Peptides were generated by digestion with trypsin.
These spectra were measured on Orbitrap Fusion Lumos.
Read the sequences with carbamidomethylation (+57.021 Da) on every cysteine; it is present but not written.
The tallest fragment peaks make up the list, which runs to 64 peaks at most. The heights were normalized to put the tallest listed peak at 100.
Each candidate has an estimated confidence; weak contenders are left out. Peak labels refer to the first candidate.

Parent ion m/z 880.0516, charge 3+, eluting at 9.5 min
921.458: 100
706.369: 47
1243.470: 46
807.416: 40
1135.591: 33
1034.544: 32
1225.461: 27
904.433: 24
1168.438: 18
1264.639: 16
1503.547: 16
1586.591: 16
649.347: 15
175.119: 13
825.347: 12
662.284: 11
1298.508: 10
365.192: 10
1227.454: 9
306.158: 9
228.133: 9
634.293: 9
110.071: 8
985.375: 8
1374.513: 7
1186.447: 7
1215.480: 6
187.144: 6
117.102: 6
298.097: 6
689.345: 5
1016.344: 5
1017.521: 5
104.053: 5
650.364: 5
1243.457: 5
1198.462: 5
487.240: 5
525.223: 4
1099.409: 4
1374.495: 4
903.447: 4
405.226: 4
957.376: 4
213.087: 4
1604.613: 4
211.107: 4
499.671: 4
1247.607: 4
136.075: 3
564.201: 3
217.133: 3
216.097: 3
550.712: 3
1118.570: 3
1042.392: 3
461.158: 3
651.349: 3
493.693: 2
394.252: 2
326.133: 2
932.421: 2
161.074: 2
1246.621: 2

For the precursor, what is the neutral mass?
2637.133 Da, i.e. (m/z − 1.00728) × 3.

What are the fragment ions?
ion	m/z
Imm-M	104.053
Imm-H	110.071
Imm-Y	136.075
y(1)	175.119
b(2)-17	211.107
internal NT	216.097
b(2)	228.133
internal HC	298.097
y(2)	306.158
b(3)	365.192
y(3)	405.226
internal CHY	461.158
b(4)	525.223
y(5)	649.347
b(5)	662.284
y(6)-17	689.345
y(6)	706.369
y(7)	807.416
b(6)	825.347
y(8)-18	903.447
y(8)-17	904.433
y(8)	921.458
a(7)	957.376
b(7)	985.375
y(9)-17	1017.521
y(9)	1034.544
b(8)	1042.392
b(9)	1099.409
y(10)-17	1118.570
y(10)	1135.591
b(10)-18	1168.438
b(10)	1186.447
a(11)	1215.480
b(11)-18	1225.461
b(11)	1243.470
y(11)-18	1246.621
y(11)-17	1247.607
y(11)	1264.639
b(12)	1374.513
b(13)	1503.547
b(14)-18	1586.591
b(14)	1604.613

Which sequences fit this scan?
VQHCHYCGGSGMETINTGPFVMR
Confidence in the match: almost certain

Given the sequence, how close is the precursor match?
The calculated m/z comes out at 880.0521, for an error of -0.6 ppm.

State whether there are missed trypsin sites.
None.

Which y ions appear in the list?
y1, y2, y3, y5, y6, y7, y8, y9, y10 and y11.